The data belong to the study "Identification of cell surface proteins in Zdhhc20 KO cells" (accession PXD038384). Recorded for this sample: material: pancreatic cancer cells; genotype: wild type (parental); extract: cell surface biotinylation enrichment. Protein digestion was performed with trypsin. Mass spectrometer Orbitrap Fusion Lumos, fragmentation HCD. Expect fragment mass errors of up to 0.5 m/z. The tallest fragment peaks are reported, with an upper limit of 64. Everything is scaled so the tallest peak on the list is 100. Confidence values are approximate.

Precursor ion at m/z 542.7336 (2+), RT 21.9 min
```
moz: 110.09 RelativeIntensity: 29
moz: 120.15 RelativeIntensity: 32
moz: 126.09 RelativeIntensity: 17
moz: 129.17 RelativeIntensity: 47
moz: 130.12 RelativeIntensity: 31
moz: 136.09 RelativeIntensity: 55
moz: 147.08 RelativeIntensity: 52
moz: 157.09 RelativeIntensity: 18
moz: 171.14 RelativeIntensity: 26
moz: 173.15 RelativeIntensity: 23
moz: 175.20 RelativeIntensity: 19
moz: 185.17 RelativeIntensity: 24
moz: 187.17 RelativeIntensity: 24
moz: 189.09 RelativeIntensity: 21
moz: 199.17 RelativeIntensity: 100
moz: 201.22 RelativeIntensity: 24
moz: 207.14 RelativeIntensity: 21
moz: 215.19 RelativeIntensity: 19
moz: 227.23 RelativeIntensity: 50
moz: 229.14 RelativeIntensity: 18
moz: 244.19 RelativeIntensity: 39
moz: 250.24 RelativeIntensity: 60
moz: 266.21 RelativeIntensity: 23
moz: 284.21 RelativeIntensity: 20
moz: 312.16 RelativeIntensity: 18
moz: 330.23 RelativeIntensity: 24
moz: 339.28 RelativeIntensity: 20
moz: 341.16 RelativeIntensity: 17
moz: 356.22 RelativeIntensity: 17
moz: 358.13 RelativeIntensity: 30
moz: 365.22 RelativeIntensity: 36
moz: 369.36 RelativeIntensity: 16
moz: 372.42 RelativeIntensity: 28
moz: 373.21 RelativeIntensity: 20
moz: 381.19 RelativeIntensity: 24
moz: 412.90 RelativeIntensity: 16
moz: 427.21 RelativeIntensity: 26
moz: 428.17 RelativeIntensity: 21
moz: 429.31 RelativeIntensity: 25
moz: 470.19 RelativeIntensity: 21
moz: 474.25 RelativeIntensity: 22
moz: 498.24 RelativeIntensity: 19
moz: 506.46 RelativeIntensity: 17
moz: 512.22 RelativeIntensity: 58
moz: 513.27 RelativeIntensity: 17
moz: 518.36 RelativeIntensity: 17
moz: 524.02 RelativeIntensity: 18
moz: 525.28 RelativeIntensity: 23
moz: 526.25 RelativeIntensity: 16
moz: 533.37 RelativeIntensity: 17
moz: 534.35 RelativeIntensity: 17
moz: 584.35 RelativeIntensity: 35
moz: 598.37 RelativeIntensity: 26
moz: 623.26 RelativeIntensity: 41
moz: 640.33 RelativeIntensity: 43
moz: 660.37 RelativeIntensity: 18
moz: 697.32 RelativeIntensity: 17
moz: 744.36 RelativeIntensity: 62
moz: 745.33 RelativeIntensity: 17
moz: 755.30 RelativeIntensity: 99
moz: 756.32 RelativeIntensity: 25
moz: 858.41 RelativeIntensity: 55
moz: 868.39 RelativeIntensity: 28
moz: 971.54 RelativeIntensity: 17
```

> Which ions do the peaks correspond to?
{"Imm-F": 120.15, "y(1)-H2O": 129.17, "y(1)": 147.08, "a(2)": 189.09, "b(2)-H2O": 199.17, "y(2)": 250.24, "b(3)-H2O": 312.16, "b(3)": 330.23, "y(3)": 365.22, "b(4)-H2O": 427.21, "y(4)": 512.22, "y(4)+i": 513.27, "y(5)": 640.33, "y(6)": 755.30, "y(6)+i": 756.32, "y(7)": 868.39}

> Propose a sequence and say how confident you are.
1. ESLDQFDCK 0.99

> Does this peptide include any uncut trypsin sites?
No, none.